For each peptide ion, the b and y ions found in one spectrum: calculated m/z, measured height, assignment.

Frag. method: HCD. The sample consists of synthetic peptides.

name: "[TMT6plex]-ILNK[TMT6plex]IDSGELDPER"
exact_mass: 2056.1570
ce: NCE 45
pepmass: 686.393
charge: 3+
mz_array: [175.12, 304.16, 343.25, 401.21, 456.34, 464.32, 520.87, 570.38, 578.38, 621.89, 629.33, 650.41, 714.93, 828.98, 902.42]
intensity_array: [54, 3, 17, 100, 7, 7, 2, 5, 8, 1, 2, 2, 3, 1, 4]
label: ["y1+", "y2+", "b1+", "y3+", "b2+", "b4++", "b5++", "b3+", "b6++", "b7++", "y5+", "b8++", "b9++", "b11++", "y8+"]

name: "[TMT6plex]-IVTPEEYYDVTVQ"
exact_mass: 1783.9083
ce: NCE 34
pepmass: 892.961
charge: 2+
mz_array: [147.08, 246.14, 343.25, 442.32, 543.37, 769.47, 898.51, 1061.57, 1224.64, 1339.66, 1438.73, 1539.78]
intensity_array: [40, 21, 8, 14, 45, 28, 100, 59, 17, 35, 11, 4]
label: ["y1+", "y2+", "b1+", "b2+", "b3+", "b5+", "b6+", "b7+", "b8+", "b9+", "b10+", "b11+"]

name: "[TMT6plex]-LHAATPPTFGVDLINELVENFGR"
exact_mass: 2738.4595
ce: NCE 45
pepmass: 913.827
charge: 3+
mz_array: [175.12, 232.14, 240.66, 276.18, 311.70, 343.25, 362.22, 379.21, 410.75, 459.27, 480.31, 493.25, 509.80, 551.35, 611.84, 622.29, 622.39, 718.89, 721.36, 723.44, 820.49, 834.45, 963.49, 1018.59, 1077.53, 1190.62, 1222.68, 1303.70, 1418.73, 1574.82]
intensity_array: [24, 13, 34, 30, 13, 63, 9, 14, 9, 1, 100, 27, 3, 85, 3, 12, 92, 2, 17, 82, 1, 20, 8, 2, 20, 8, 1, 6, 4, 1]
label: ["y1+", "y2+", "b2++", "b3++", "b4++", "b1+", "b5++", "y3+", "b6++", "b7++", "b2+", "y4+", "b8++", "b3+", "b10++", "y5+", "b4+", "b12++", "y6+", "b5+", "b6+", "y7+", "y8+", "b8+", "y9+", "y10+", "b10+", "y11+", "y12+", "y14+"]

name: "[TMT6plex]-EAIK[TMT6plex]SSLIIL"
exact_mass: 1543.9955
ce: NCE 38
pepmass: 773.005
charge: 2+
mz_array: [245.19, 359.21, 430.25, 494.32, 537.83, 543.33, 594.37, 650.92, 707.46, 900.59, 1074.66, 1186.80, 1187.74, 1300.82]
intensity_array: [3, 7, 5, 6, 53, 6, 100, 90, 27, 1, 2, 2, 4, 2]
label: ["y2+", "b1+", "b2+", "b5++", "b6++", "b3+", "b7++", "b8++", "b9++", "b4+", "b6+", "y9+", "b7+", "b8+"]

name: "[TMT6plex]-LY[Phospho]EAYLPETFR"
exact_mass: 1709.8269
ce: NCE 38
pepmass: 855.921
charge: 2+
mz_array: [175.12, 322.19, 343.25, 423.24, 552.28, 586.28, 649.33, 715.33, 762.41, 786.36, 925.48, 949.43, 996.51, 1062.51, 1125.56, 1288.61, 1368.59, 1536.72]
intensity_array: [69, 19, 71, 59, 6, 22, 100, 38, 26, 63, 18, 94, 30, 65, 14, 16, 17, 12]
label: ["y1+", "y2+", "b1+", "y3+", "y4+", "b2+", "y5+", "b3+", "y6+", "b4+", "y7+", "b5+", "y8+", "b6+", "y9+", "b8+", "y10+", "b10+"]

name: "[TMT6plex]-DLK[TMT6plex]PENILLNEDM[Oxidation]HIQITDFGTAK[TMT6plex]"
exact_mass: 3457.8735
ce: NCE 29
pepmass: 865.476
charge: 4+
mz_array: [345.20, 376.28, 408.27, 447.31, 456.80, 458.28, 521.32, 548.36, 578.34, 605.38, 634.88, 691.43, 713.05, 730.41, 747.97, 750.74, 752.45, 793.43, 803.93, 804.99, 815.54, 831.13, 864.81, 867.48, 869.51, 903.15, 927.02, 952.17, 968.53, 971.18, 982.98, 1000.54, 1028.54, 1039.52, 1069.07, 1081.61, 1125.61, 1155.68, 1209.67, 1268.76, 1322.75, 1381.85, 1459.81, 1494.93]
intensity_array: [7, 21, 14, 17, 1, 2, 9, 14, 16, 43, 33, 43, 39, 7, 31, 22, 43, 50, 10, 13, 8, 17, 13, 31, 14, 21, 77, 5, 100, 4, 3, 39, 2, 4, 7, 37, 2, 2, 52, 2, 13, 3, 1, 2]
label: ["b1+", "y1+", "b3++", "y2+", "b4++", "b2+", "b5++", "y3+", "b6++", "y4+", "b7++", "b8++", "b14+++", "y11++", "b9++", "b15+++", "y5+", "b16+++", "y12++", "b10++", "b3+", "b17+++", "b18+++", "y6+", "b11++", "b19+++", "b12++", "b20+++", "y7+", "b21+++", "y15++", "b13++", "b23+++", "y16++", "b14++", "y8+", "b15++", "b6+", "y9+", "b7+", "y10+", "b8+", "y11+", "b9+"]

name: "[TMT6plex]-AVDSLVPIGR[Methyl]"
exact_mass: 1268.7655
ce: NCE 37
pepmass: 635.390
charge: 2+
mz_array: [189.13, 246.16, 301.21, 359.24, 400.28, 456.29, 515.30, 555.36, 602.33, 668.45, 715.42, 755.48, 814.49, 870.50, 911.54, 969.57, 1024.62, 1081.65]
intensity_array: [94, 13, 100, 3, 34, 51, 86, 11, 37, 6, 65, 54, 56, 16, 2, 15, 3, 3]
label: ["y1+", "y2+", "b1+", "y3+", "b2+", "y4+", "b3+", "y5+", "b4+", "y6+", "b5+", "y7+", "b6+", "y8+", "b7+", "y9+", "b8+", "b9+"]

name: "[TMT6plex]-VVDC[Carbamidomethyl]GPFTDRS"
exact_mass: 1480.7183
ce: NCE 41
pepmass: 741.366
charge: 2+
mz_array: [262.15, 313.15, 329.24, 377.18, 428.31, 478.23, 543.33, 625.29, 688.85, 703.36, 722.35, 760.39, 779.37, 857.44, 939.40, 1004.51, 1054.43, 1153.49, 1220.58]
intensity_array: [77, 1, 67, 7, 29, 7, 81, 2, 3, 28, 9, 100, 17, 3, 82, 7, 14, 22, 10]
label: ["y2+", "y5++", "b1+", "y3+", "b2+", "y4+", "b3+", "y5+", "b10++", "b4+", "y6+", "b5+", "y7+", "b6+", "y8+", "b7+", "y9+", "y10+", "b9+"]

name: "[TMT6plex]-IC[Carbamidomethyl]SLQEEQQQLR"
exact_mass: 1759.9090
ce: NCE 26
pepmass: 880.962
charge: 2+
mz_array: [175.12, 288.20, 343.25, 416.26, 503.28, 544.32, 590.32, 672.38, 703.40, 709.84, 801.42, 831.46, 930.46, 960.50, 1058.52, 1089.54, 1171.61, 1217.60, 1258.64, 1345.66, 1418.67, 1473.72, 1586.80]
intensity_array: [49, 9, 91, 11, 36, 10, 24, 47, 40, 2, 44, 38, 26, 52, 34, 53, 17, 24, 32, 18, 100, 16, 23]
label: ["y1+", "y2+", "b1+", "y3+", "b2+", "y4+", "b3+", "y5+", "b4+", "y11++", "y6+", "b5+", "y7+", "b6+", "y8+", "b7+", "y9+", "b8+", "y10+", "b9+", "y11+", "b10+", "b11+"]

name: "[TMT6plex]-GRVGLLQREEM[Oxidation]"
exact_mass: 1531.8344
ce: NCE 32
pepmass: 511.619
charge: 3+
mz_array: [166.05, 222.15, 300.19, 356.74, 413.28, 477.31, 555.36, 619.88, 684.40, 708.30, 821.38]
intensity_array: [72, 39, 13, 24, 54, 100, 15, 15, 57, 61, 61]
label: ["y1+", "b2++", "b4++", "b5++", "b6++", "b7++", "b8++", "b9++", "b10++", "y5+", "y6+"]